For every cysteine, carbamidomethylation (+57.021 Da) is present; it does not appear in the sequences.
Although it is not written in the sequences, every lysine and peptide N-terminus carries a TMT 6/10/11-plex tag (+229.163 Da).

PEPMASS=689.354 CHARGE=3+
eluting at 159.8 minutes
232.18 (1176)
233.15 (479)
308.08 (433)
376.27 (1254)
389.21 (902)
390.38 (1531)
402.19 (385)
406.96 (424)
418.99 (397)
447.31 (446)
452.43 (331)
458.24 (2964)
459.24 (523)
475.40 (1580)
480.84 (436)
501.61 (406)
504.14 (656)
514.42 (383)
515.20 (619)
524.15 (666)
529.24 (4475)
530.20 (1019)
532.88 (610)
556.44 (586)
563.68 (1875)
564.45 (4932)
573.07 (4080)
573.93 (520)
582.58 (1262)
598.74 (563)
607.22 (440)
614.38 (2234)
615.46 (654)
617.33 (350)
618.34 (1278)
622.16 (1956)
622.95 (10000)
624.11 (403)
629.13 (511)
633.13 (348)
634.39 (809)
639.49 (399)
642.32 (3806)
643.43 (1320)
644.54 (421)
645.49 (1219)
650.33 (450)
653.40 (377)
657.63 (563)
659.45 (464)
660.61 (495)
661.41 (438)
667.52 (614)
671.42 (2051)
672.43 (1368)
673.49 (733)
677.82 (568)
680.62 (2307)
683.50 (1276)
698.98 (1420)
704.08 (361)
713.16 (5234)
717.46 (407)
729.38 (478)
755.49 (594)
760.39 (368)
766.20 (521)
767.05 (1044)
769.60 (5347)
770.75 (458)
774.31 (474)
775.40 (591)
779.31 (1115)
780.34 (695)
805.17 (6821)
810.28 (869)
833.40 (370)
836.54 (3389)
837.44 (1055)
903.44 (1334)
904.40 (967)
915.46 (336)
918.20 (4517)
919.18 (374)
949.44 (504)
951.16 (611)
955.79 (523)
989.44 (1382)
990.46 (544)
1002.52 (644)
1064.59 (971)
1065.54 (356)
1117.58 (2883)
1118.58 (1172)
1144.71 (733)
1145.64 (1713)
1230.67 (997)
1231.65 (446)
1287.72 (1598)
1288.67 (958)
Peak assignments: y2 (232.18), y4 (458.24), y5 (529.24), y6 (642.32), y7 (779.31), y7²⁺ (390.38), y8 (836.54), y9 (949.44), y9²⁺ (475.40), y10 (1064.59), y10²⁺ (532.88), y11²⁺ (582.58), b2 (402.19), b4 (614.38), b5 (774.31), b6 (903.44), b7 (1002.52), b8 (1117.58), b9 (1230.67), b10 (1287.72), b11²⁺ (713.16), b12²⁺ (769.60), b13²⁺ (805.17), b15²⁺ (918.20), y11-H2O (1145.64), p-H2O³⁺ (683.50), y4+i (459.24), y5+i (530.20), b4+i (615.46), y6+i (643.43), y7+i (780.34), y8+i (837.44), b6+i (904.40), y10+i (1065.54), b8+i (1118.58), b9+i (1231.65), b10+i (1288.67)
Peptide call: GDLVCEVDLGHLAPEGR (0.99)
Chemical formula: C85[13C]4H145N24[15N]O29S; Calculated monoisotopic mass: 2065.0465 Da; Explained intensity: 53%; From protein: 15-oxoprostaglandin 13-reductase (Ptgr3, D4A264); Location: 326-342; Species: Rattus norvegicus; Neutral mass: 2065.040 Da; Order not fixed by the main ion series: G1-D2, L3-V4, P14-E15, G16-R17

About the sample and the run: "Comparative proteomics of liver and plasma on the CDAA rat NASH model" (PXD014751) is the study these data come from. Sample organism: Rattus norvegicus. Experimental condition: strain: Han Wistar (RjHan:WI); time: 12 weeks on diet; diet: CDAA and CSAA animals mixed in one TMT plex. The proteins were cleaved with trypsin. For these measurements the instrument was Orbitrap Fusion Lumos and fragmentation was done by CID. MS2 resolution: low (0.5 m/z tolerance).